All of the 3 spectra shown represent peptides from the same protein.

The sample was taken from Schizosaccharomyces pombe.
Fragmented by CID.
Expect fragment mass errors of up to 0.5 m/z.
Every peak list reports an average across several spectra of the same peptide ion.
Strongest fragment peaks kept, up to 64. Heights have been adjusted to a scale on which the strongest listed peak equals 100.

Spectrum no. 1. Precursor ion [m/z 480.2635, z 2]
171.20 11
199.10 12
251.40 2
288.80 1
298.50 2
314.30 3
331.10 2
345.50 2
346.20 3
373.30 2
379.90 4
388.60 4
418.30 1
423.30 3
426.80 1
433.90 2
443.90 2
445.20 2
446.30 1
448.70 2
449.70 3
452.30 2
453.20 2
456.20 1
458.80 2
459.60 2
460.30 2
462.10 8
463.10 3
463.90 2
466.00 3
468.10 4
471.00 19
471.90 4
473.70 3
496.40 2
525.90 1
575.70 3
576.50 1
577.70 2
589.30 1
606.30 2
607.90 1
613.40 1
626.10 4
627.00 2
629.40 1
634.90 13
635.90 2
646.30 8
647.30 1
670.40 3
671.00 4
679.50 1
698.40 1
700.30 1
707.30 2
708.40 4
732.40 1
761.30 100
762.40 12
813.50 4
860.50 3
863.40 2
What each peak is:
331.10 y(3) +ALK
460.30 y(4) +E
646.30 y(5) +W
761.30 y(6) +D
860.50 y(7) +V
199.10 b(2) +VV
813.50 b(7)
171.20 a(2)
471.00 precursor-H2O(2+)
647.30 y(5) isotope
762.40 y(6) isotope
Leading candidate: VVDWEALK, 0.99

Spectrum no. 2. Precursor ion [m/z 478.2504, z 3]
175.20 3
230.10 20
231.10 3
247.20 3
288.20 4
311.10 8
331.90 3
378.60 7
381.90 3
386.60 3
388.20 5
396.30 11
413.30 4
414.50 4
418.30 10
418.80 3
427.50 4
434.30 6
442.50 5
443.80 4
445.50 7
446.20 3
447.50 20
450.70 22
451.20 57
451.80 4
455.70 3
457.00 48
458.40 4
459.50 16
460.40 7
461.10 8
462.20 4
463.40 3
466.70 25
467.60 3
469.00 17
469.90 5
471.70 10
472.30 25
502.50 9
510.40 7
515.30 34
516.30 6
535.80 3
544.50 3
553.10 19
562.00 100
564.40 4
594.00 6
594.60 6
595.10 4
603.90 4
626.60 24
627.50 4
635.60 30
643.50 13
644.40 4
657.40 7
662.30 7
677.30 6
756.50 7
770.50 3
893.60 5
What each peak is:
175.20 y(1) +R
288.20 y(2) +L
515.30 y(4) +NL
643.50 y(5) +Q
756.50 y(6) +L
893.60 y(7) +H
447.50 y(7)(2+)
562.00 y(9)(2+) +TQ
635.60 y(10)(2+) +M(+15.99)
311.10 b(2) +YM(+15.99)
677.30 b(5) +TQH
459.50 b(7)(2+) +LQ
553.10 y(9)-H2O(2+)
450.70 b(7)-H2O(2+)
472.30 precursor-H2O(3+)
516.30 y(4) isotope
644.40 y(5) isotope
Leading candidate: YM(+15.99)TQHLQNLLR, 0.99

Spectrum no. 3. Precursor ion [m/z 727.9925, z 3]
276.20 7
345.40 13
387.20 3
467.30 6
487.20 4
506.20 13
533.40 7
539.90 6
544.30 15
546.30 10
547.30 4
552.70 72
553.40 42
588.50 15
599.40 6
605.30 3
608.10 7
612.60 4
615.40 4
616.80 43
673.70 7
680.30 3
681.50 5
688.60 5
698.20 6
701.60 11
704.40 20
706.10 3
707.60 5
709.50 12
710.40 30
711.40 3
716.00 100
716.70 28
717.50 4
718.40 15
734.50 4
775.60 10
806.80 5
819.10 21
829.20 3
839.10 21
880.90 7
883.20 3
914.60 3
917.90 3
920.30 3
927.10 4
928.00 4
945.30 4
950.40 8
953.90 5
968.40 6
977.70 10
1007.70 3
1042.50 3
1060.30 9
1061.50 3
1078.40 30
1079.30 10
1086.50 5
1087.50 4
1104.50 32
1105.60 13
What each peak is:
276.20 y(2) +EK
506.20 y(4) +TE
605.30 y(5) +V
1104.50 y(10)
552.70 y(10)(2+)
616.80 y(11)(2+) +Q
681.50 y(12)(2+) +E
775.60 y(14)(2+) +TS
819.10 y(15)(2+) +S
927.10 y(17)(2+) +SE
977.70 y(18)(2+) +T
546.30 b(5)
950.40 b(9)
1078.40 b(10) +Q
539.90 b(10)(2+)
588.50 b(11)(2+) +P
839.10 b(16)(2+)
953.90 b(18)(2+) +TE
387.20 y(3)-H2O
1086.50 y(10)-H2O
716.00 y(13)-H2O(2+)
547.30 b(5) isotope
1079.30 b(10) isotope
1105.60 y(10) isotope
Leading candidate: VETSESTSEQPSNSNVTEEK, 0.99

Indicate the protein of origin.
SWI/SNF and RSC complexes subunit arp9 (arp9, Q9UTQ7).

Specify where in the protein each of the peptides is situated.
VETSESTSEQPSNSNVTEEK (70-89), VVDWEALK (119-126), YMTQHLQNLLR (230-240).

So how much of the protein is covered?
Of the 523 residues in the protein, the peptides cover 39, or 7%.